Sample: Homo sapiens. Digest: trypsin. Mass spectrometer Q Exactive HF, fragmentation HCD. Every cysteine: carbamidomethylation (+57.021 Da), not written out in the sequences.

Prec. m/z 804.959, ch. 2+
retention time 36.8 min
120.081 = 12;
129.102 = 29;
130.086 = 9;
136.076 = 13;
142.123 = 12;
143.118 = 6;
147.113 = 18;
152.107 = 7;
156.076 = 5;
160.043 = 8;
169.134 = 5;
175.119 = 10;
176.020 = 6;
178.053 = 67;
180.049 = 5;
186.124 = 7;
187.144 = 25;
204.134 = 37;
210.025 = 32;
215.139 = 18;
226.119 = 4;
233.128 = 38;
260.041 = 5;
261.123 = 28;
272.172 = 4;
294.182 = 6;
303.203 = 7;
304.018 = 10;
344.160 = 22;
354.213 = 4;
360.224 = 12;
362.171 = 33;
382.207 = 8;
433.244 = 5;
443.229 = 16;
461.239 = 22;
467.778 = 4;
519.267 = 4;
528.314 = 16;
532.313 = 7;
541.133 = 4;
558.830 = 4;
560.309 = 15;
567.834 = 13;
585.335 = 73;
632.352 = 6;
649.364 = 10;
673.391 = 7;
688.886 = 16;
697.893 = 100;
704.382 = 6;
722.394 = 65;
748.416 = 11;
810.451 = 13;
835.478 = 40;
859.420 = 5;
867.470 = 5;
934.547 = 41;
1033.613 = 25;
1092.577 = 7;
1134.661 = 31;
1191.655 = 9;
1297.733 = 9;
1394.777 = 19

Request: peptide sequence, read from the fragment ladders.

The precursor's neutral mass is 1607.903 Da, given m/z 804.959 and charge 2+.

y ions: C-terminus first, starting mass water plus a proton (19.018):
y1 147.113: +128.095 = K
y2 204.134: +57.021 = G
y3 303.203: +99.069 = V
y4 360.224: +57.021 = G
y6 528.314: +168.090 = possibly A + P (order not shown)
y7 585.335: +57.021 = G
y8 722.394: +137.059 = H
y9 835.478: +113.084 = L/I
y10 934.547: +99.069 = V
y11 1033.613: +99.066 = V
y12 1134.661: +101.048 = T
y13 1297.733: +163.072 = Y
y14 1394.777: +97.044 = P
Step from the final y ion to the whole peptide (MH+): 214.13 = possibly L/I + T (order not shown)

Sequence with mass gaps: {214.13}PYTVVLHG{168.090}GVGK. Leu and Ile weigh the same, so both are written L.

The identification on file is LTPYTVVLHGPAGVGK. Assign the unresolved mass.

LT weighs 214.132, for the gap of 214.13.
PA weighs 168.090, for the gap of 168.090.
Whole peptide: calculated 1607.904 Da, measured 1607.903.

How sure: 0.99
Ions assigned: 129.10 [y1-H2O] | 130.09 [y1-NH3] | 136.08 [imm Y] | 147.11 [y1] | 186.12 [y2-H2O] | 187.14 [a2] | 204.13 [y2] | 215.14 [b2] | 226.12 [GPA internal] | 233.13 [PY-CO internal] | 261.12 [PY internal] | 294.18 [b3-H2O] | 303.20 [y3] | 344.16 [TPY-H2O internal] | 360.22 [y4] | 362.17 [TPY internal] | 382.21 [PAGVG internal] | 461.24 [PYTV internal] | 467.78 [y10++] | 528.31 [y6] | 558.83 [y12-H2O++] | 560.31 [PYTVV internal] | 567.83 [y12++] | 585.34 [y7] | 649.36 [y13++] | 673.39 [PYTVVL internal] | 688.89 [y14-H2O++] | 697.89 [y14++] | 722.39 [y8] | 748.42 [y15++] | 835.48 [y9] | 934.55 [y10] | 1033.61 [y11] | 1134.66 [y12] | 1297.73 [y13] | 1394.78 [y14]